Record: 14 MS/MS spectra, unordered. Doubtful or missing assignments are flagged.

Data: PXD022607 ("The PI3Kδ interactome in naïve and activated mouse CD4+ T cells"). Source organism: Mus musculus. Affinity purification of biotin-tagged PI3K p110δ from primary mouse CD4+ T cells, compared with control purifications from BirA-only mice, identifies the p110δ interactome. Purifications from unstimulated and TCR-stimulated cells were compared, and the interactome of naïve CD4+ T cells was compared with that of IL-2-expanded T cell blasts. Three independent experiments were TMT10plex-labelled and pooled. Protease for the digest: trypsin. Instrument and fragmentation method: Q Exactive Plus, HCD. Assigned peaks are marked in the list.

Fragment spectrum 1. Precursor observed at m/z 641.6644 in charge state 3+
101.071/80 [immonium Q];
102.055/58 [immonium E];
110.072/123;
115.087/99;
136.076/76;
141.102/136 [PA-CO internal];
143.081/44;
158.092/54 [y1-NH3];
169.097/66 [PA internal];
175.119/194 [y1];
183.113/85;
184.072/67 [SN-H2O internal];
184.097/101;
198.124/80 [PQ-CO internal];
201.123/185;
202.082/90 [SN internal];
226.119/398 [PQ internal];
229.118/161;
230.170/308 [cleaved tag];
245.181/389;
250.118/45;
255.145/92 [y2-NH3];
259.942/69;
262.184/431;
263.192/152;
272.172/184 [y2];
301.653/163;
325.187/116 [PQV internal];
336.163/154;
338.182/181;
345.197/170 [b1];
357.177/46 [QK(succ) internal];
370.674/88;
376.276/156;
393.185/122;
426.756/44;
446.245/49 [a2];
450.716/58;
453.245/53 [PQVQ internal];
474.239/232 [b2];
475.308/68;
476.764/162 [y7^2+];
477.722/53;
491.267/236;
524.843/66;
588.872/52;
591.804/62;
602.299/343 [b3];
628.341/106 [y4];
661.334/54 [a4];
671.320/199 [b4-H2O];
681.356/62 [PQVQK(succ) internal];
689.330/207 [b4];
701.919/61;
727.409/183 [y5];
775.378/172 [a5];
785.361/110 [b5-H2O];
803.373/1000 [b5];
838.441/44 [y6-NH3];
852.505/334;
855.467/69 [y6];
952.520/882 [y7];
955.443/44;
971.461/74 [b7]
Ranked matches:
- (tmt)-DEQSNPAPQVQK(succ)PR (prob. 90%)
Matched intensity: 61%
Neutral mass: 1921.971 Da

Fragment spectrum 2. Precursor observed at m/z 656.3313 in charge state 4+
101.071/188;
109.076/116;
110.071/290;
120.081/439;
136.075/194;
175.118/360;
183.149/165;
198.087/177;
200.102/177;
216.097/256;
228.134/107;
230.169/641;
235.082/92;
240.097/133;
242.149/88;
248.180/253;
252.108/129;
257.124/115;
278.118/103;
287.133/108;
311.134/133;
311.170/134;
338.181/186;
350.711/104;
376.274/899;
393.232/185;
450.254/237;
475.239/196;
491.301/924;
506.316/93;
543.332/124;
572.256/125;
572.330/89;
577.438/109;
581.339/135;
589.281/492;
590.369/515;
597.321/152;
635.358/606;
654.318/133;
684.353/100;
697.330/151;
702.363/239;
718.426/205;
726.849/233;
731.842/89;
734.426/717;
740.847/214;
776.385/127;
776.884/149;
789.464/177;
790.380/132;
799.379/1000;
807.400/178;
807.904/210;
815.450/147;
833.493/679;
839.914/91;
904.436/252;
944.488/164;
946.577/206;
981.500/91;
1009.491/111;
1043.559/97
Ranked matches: none found
Neutral mass: 2621.296 Da

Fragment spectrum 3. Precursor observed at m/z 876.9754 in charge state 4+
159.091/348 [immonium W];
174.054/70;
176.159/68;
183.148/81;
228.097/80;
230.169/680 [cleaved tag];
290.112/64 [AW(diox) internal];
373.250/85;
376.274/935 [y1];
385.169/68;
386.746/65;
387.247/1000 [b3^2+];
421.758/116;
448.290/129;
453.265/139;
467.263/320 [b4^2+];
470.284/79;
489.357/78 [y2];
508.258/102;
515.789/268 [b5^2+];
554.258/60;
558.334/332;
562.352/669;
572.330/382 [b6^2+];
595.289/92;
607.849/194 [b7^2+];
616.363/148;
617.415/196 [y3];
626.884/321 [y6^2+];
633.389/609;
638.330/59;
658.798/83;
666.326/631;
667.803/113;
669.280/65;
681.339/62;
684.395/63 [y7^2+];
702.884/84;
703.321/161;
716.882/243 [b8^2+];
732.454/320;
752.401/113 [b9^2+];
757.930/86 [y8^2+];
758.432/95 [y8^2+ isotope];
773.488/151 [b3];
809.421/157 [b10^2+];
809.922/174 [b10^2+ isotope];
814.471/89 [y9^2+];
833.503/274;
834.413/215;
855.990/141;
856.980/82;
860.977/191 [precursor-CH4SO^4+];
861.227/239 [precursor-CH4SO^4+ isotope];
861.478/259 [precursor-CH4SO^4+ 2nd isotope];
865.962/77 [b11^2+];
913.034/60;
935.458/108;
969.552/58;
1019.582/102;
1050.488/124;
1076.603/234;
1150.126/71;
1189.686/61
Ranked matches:
- (tmt)-K(tmt)ADC(cam)PIAW(diox)ANLM(ox)LFDYK(tmt)DQLK(tmt) (prob. 90%)
Matched intensity: 52%
Neutral mass: 3503.872 Da

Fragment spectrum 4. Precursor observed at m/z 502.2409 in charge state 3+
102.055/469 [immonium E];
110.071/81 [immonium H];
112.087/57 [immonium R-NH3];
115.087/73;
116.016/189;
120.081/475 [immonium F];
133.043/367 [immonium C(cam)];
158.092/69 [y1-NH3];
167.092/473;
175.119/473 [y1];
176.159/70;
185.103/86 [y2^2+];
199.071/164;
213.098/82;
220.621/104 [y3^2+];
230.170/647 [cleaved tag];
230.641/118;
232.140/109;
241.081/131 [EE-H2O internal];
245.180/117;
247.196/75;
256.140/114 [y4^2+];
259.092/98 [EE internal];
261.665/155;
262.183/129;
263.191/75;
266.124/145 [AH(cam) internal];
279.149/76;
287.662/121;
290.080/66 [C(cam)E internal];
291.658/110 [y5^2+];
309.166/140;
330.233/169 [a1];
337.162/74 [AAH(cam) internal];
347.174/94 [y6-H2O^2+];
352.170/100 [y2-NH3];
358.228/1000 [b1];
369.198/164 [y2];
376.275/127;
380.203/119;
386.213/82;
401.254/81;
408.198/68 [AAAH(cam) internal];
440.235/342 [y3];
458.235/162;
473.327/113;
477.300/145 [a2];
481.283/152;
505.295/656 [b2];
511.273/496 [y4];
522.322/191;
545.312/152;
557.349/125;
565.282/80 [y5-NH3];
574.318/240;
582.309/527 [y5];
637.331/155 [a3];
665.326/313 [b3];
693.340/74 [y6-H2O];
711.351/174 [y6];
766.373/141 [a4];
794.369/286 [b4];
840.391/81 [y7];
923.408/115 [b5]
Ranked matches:
- (tmt)-QFC(cam)EEAAAH(cam)R (prob. 75%)
- another sequence or form (prob. 25%)
Neutral mass: 1503.701 Da

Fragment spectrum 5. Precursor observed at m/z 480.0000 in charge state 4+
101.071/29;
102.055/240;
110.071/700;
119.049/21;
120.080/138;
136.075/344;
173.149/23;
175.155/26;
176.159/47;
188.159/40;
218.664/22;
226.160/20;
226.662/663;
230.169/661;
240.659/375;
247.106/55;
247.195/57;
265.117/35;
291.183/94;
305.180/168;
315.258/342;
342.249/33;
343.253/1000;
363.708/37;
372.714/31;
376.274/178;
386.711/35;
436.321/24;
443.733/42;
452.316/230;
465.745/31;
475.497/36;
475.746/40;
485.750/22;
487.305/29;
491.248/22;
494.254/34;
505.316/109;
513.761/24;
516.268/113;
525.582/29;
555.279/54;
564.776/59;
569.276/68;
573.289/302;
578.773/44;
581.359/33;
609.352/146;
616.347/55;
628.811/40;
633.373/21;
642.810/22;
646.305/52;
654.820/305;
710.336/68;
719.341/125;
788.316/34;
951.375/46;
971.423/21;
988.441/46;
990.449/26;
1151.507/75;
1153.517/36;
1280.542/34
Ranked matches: unknown
Neutral mass: 1915.971 Da

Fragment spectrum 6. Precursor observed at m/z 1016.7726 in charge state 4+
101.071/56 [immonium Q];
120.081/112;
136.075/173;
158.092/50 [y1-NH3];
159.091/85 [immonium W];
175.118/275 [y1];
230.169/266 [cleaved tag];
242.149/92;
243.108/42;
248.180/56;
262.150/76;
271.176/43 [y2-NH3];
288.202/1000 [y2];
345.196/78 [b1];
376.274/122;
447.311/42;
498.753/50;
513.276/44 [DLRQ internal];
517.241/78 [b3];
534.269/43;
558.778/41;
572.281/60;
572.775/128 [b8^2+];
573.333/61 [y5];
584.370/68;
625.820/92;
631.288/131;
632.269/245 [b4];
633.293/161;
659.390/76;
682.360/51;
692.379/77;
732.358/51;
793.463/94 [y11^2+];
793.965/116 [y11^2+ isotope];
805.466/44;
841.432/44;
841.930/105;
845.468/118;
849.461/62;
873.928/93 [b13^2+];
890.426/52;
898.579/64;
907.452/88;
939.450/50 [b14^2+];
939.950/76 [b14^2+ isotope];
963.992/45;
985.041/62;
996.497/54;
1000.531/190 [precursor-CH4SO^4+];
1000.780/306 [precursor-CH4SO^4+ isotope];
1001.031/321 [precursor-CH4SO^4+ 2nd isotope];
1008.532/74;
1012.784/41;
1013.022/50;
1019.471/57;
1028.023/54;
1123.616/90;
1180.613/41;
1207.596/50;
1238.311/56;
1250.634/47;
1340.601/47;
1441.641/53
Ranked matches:
- (tmt)-N(deam)GDDLRQDM(ox)LTLQMIQLMDVLWK(tmt)QEGLDLR with an M+1 precursor (prob. 90%)
Matched intensity: 55%
Neutral mass: 4063.061 Da (M+1 peak)

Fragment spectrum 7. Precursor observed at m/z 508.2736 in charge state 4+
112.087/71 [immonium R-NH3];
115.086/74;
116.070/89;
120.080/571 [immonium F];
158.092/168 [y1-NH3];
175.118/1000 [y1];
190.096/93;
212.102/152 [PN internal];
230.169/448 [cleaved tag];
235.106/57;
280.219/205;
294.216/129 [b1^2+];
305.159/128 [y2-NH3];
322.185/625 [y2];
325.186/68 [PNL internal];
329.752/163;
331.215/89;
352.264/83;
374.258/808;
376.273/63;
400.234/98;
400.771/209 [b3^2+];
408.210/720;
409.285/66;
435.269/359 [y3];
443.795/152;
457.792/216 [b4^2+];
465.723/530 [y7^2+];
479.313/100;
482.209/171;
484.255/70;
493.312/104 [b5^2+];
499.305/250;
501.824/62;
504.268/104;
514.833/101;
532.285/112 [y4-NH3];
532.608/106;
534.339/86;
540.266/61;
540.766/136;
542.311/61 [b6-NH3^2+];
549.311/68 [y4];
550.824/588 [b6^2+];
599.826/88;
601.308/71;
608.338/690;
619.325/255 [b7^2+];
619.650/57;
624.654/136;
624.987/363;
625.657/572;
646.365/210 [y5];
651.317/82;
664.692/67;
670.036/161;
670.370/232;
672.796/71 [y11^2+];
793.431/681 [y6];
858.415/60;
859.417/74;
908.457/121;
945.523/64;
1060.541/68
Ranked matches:
- (tmt)-K(tmt)VNNADDFPNLFR plus a sodium ion in place of a proton (+21.982 Da), site not determined (prob. 90%)
Species: Mus musculus
Neutral mass: 2029.065 Da

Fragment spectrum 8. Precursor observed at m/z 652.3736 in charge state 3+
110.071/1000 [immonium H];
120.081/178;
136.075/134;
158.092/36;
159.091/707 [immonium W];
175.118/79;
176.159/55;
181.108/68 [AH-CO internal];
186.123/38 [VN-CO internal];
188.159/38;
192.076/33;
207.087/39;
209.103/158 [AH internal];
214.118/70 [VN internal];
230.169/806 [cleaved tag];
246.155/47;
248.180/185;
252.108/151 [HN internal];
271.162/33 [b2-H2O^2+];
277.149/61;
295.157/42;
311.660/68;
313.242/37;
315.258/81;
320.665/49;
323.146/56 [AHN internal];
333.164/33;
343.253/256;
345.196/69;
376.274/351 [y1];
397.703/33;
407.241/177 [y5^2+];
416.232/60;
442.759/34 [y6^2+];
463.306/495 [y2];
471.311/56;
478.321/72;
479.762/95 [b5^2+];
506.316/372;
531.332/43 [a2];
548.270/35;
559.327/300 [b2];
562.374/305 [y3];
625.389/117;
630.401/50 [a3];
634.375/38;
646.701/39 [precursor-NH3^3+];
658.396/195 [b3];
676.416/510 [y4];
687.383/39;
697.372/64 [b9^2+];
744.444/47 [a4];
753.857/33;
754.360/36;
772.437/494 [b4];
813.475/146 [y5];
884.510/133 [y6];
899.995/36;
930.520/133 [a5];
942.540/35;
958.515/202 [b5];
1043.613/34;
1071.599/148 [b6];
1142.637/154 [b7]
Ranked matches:
- (tmt)-TK(succ)VNWLAHNVSK(tmt) (prob. 90%)
Matched intensity: 74%
Neutral mass: 1954.099 Da

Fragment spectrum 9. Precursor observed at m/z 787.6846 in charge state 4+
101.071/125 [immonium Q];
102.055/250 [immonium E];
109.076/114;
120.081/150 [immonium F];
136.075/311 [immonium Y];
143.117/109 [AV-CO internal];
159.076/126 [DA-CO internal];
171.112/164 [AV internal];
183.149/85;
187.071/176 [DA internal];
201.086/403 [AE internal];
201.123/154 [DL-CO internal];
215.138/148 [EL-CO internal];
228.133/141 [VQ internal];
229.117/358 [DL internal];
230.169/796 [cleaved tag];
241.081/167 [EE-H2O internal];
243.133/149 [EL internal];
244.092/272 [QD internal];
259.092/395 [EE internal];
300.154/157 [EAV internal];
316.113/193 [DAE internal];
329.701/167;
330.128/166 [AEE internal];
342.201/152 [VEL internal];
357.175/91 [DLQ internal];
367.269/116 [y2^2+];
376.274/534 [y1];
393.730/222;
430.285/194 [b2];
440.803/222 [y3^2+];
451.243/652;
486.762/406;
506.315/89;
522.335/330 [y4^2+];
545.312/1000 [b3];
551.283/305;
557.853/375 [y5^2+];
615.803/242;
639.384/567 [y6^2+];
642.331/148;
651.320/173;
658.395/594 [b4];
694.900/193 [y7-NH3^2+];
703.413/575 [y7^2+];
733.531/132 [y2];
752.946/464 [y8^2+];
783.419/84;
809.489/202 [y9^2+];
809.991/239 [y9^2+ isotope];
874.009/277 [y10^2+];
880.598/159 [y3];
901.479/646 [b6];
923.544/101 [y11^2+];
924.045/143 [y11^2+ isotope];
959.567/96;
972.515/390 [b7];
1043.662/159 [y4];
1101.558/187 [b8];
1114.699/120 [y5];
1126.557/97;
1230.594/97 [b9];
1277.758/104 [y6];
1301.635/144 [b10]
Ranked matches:
- (tmt)-TVDLQDAEEAVELVQYAYFK(tmt)K(tmt) with an M+1 precursor (prob. 99%)
Matched intensity: 82%
Species: Mus musculus
Neutral mass: 3146.709 Da (M+1 peak)

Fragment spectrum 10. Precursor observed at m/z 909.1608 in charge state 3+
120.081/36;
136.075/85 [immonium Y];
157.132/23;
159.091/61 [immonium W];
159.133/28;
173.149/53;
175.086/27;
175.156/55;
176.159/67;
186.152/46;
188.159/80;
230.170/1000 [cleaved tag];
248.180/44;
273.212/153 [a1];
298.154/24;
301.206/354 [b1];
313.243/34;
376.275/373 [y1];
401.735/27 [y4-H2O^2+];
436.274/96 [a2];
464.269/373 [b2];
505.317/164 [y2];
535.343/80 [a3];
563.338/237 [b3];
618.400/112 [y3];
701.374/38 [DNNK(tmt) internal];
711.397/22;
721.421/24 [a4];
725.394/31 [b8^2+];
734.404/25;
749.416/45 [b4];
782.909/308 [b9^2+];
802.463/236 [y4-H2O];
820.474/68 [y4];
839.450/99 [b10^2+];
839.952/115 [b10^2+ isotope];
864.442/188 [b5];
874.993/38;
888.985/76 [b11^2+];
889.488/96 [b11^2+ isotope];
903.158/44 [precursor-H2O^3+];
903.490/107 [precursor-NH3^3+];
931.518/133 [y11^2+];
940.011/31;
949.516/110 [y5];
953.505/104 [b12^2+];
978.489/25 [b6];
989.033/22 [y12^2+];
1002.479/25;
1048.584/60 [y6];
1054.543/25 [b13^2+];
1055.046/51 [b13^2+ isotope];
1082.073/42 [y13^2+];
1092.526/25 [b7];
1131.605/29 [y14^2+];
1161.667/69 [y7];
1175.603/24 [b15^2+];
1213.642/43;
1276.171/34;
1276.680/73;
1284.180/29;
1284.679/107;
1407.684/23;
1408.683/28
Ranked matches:
- (tmt)-AYVWDNNK(tmt)DLVEW(ox)LEK(tmt) (prob. 90%)
Matched intensity: 84%
Species: Mus musculus
Neutral mass: 2724.461 Da

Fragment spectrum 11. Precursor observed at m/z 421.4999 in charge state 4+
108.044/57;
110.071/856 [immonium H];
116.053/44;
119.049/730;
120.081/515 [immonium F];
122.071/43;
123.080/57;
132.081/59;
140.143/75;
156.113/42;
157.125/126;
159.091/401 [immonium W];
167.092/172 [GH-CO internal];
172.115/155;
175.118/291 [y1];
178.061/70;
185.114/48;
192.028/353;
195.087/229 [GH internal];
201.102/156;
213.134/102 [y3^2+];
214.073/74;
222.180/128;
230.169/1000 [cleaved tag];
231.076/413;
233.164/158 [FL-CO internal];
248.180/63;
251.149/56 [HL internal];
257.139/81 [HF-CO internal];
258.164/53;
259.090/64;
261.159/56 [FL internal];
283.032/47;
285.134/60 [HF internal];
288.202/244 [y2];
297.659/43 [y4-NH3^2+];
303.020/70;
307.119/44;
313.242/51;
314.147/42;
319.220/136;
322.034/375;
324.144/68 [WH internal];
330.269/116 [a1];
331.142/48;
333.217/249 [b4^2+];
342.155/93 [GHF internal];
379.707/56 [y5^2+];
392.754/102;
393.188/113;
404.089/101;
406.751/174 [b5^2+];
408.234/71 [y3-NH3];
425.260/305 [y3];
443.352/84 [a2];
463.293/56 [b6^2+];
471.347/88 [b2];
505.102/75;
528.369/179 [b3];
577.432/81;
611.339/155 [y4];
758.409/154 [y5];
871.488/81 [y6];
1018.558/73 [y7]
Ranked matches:
- K(tmt)IGHFLFWHLR (prob. 95%)
Matched intensity: 60%
Species: Mus musculus
Neutral mass: 1681.970 Da

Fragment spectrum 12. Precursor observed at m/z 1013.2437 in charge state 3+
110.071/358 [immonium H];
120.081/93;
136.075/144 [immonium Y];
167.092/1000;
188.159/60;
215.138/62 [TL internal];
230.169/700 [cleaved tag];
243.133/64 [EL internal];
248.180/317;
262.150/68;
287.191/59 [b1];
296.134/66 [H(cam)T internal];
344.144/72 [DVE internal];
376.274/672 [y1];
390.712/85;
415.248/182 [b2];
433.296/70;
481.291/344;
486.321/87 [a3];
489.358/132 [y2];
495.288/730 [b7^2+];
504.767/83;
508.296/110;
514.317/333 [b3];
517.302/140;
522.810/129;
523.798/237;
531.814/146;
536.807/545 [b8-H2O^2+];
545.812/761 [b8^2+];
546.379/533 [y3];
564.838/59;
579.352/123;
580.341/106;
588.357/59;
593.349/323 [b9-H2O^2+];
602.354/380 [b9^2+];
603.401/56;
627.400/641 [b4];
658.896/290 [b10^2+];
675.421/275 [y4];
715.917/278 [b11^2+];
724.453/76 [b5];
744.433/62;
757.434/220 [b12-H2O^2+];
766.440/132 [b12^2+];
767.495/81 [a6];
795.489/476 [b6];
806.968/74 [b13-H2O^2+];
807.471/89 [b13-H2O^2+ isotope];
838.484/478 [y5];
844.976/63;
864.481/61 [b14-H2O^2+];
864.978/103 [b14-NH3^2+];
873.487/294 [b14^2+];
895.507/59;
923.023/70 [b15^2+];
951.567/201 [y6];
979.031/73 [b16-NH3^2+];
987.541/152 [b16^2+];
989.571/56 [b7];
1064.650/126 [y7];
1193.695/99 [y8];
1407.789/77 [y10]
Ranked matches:
- (tmt)-GQVLPAH(cam)TLLNTVDVELIYEGIK(tmt) (prob. 90%)
Matched intensity: 75%
Species: Mus musculus
Neutral mass: 3036.709 Da

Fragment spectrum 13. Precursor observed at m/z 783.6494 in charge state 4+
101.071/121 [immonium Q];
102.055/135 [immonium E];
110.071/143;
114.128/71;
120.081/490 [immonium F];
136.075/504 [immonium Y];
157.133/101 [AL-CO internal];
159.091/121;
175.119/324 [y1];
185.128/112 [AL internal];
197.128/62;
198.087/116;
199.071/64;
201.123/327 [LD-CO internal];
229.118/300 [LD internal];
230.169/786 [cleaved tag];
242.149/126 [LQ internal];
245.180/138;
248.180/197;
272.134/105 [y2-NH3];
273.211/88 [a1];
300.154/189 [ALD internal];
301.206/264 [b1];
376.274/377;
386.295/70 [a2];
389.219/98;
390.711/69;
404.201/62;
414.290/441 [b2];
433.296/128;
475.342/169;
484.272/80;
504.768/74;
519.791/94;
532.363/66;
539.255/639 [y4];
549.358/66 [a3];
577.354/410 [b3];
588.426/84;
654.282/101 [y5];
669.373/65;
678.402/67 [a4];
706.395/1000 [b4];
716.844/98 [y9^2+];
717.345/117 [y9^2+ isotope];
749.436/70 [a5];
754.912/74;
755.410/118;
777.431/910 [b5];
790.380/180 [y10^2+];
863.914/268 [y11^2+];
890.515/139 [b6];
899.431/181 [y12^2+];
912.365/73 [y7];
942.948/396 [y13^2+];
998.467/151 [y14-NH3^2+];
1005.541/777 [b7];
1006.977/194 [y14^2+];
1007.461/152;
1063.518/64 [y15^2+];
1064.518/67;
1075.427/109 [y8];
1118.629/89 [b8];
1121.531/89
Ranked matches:
- (tmt)-ALYEALDLQSAFFK(tmt)YEEDSYNR with an M+1 precursor (prob. 99%)
Matched intensity: 79%
Species: Mus musculus
Neutral mass: 3130.568 Da (M+1 peak)

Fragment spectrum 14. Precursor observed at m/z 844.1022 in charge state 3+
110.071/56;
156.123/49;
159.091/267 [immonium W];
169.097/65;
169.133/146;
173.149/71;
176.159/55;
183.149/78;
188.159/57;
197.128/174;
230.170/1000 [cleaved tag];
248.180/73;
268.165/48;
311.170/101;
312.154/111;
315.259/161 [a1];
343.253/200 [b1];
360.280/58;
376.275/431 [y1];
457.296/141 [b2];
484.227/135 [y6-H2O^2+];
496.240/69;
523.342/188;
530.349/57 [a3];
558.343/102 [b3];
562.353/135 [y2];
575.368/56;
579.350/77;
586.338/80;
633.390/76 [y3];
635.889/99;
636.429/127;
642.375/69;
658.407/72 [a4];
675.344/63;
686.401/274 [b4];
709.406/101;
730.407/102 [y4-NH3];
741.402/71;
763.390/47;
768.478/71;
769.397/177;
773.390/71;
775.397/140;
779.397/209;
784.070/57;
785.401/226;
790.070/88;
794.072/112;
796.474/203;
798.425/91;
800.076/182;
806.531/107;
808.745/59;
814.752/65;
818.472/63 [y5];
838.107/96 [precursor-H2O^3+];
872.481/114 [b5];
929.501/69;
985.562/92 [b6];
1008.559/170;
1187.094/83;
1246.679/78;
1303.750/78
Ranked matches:
- (tmt)-INTQWLLTSGTTEANAWK(tmt) plus a calcium ion in place of two protons (+37.947 Da), site not determined (prob. 90%)
Species: Streptomyces avidinii
Neutral mass: 2529.285 Da